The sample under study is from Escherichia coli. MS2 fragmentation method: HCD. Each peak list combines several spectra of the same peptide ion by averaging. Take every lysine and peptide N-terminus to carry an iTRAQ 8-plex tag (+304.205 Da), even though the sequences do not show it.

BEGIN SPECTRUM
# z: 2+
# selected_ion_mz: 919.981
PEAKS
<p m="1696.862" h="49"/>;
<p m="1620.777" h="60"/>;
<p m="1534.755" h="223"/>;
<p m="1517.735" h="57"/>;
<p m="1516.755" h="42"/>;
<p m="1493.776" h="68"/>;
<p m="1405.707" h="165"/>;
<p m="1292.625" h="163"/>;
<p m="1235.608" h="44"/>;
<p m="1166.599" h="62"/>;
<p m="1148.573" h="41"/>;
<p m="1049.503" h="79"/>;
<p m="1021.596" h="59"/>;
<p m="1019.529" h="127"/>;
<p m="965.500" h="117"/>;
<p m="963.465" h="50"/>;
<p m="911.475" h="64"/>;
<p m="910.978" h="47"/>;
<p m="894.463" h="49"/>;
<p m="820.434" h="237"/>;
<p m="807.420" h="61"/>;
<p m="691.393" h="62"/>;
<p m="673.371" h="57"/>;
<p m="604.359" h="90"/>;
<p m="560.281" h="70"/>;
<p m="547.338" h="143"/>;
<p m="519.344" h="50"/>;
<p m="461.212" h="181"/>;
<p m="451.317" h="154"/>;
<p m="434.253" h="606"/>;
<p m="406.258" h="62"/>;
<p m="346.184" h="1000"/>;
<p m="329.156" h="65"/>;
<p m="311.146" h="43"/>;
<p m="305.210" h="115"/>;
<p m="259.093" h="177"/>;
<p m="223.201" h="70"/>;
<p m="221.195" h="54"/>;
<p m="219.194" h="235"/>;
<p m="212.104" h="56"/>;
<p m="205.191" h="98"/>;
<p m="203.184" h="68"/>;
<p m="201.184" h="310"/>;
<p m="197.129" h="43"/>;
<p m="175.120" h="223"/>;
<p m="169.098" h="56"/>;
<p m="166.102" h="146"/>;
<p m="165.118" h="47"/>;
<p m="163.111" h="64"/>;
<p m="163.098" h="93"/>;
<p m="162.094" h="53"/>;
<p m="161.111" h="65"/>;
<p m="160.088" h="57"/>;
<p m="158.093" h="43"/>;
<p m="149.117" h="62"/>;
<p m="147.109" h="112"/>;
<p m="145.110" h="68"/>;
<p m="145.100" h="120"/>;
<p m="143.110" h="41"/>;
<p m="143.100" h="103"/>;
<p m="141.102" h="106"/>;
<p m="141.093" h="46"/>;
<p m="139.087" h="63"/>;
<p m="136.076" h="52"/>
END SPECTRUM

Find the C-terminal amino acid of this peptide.
It is arginine (R).

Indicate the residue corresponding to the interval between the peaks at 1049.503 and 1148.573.
Here the gap is 99.070, a match for valine (V) with its residue mass of 99.068.

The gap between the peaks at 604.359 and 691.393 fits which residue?
A gap of 87.034 fits serine (S), residue mass 87.032.

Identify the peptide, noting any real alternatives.
1) ELGSVNDFIVDGNR: 0.99

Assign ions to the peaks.
y3 = 346.184, b1 = 434.253, y7 = 820.434, y1 = 175.120, y4 = 461.212, y13 = 1405.707, y12 = 1292.625, b2 = 547.338, b7 = 1019.529, cleaved tag = 305.210, b3 = 604.359, y9 = 1049.503, y5 = 560.281, b11 = 1493.776, y3-NH3 = 329.156, p-NH3 2+ = 911.475, b4 = 691.393, b8 = 1166.599, a1 = 406.258, y6 = 673.371, a2 = 519.344, p-H2O 2+ = 910.978, y11 = 1235.608, y1-NH3 = 158.093, y10 = 1148.573

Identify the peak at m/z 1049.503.
m/z: 1049.503 | Ion: y9 | Description: the last 9 residues (NDFIVDGNR), charge 1+

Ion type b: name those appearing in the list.
b1, b2, b3, b4, b7, b8 and b11.